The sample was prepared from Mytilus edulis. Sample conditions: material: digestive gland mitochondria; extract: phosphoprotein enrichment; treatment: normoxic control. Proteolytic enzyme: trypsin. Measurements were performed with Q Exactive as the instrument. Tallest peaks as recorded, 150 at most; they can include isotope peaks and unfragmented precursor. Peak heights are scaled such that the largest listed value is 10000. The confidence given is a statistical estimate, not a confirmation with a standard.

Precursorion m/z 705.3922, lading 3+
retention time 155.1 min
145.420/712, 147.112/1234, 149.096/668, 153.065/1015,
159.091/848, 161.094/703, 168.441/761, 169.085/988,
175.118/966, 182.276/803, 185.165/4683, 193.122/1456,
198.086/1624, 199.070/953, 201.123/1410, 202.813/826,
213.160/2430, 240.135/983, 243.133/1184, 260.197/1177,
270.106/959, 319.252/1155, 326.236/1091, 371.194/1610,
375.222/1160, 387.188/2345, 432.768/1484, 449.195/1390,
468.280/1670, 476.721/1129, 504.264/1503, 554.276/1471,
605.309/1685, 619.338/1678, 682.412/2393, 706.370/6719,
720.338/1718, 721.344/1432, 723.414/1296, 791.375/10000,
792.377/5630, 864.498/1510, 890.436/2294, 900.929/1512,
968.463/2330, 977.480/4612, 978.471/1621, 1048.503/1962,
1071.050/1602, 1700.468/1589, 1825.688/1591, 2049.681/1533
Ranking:
1. LVLEQVVTALASVADTVEEK [high]
PTMs: none
Elemental formula: C93H160N22O33
Error: +1.4 ppm
Intensity explained: 48%
Organism: Mytilus edulis
Fragment matches: 147.112 y1, 185.165 a2, 201.123 int(VT), 213.160 b2, 243.133 int(LE), 387.188 y3-H2O, 504.264 y4, 605.309 y5, 682.412 b6, 720.338 y6, 721.344 y6 isotope, 791.375 y7, 792.377 y7 isotope, 890.436 y8, 977.480 y9, 1048.503 y10